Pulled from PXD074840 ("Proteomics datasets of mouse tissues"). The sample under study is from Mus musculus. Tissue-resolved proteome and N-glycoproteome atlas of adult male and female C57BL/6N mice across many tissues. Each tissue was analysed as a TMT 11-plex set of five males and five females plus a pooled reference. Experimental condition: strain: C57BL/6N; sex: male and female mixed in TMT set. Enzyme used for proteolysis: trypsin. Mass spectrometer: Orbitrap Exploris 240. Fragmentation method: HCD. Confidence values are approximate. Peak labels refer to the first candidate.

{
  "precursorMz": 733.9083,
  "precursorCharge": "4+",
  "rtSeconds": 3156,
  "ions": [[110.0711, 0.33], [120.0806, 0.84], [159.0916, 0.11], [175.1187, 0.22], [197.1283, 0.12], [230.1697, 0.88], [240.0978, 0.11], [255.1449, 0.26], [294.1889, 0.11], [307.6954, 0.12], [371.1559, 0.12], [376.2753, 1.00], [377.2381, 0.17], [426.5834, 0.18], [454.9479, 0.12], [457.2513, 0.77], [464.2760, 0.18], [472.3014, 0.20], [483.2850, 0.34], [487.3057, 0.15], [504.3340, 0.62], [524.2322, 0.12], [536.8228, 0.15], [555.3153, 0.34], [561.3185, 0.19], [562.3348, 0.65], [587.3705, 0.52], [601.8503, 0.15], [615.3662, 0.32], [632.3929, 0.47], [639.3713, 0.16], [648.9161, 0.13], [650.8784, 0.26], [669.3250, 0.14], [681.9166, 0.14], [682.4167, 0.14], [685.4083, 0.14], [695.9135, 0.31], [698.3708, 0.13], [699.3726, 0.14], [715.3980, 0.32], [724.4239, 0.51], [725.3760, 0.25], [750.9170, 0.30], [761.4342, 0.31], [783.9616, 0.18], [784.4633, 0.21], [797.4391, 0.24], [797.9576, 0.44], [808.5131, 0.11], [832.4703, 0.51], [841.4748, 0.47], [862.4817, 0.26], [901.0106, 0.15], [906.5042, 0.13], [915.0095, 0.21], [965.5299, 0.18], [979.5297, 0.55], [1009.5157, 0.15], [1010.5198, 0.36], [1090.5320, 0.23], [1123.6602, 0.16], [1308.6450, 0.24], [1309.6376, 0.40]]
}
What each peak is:
imm(H)	110.0711
imm(F)	120.0806
cleaved tag	230.1697
y1	376.2753
b8 3+	426.5834
b9 3+	464.2760
b10 3+	483.2850
y2-NH3	487.3057
y2	504.3340
b12 3+	561.3185
b6 2+	562.3348
b7-H2O 2+	601.8503
y3-NH3	615.3662
y3	632.3929
b8 2+	639.3713
b9 2+	695.9135
b10 2+	724.4239
y4	761.4342
b11 2+	797.9576
b12-H2O 2+	832.4703
b12 2+	841.4748
y5	862.4817
b13 2+	915.0095
b14 2+	979.5297
b6	1123.6602
Match: (tmt)-AAHK(tmt)QEPGLGFSFELTEQQK(tmt)
Confidence in the match: confident
Chemical formula: C124[13C]12H213N30[15N]3O38
Theoretical neutral mass: 2931.6063 Da
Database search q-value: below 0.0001
Protein: Medium-chain specific acyl-CoA dehydrogenase, mitochondrial (Acadm, P45952)
Organism: Mus musculus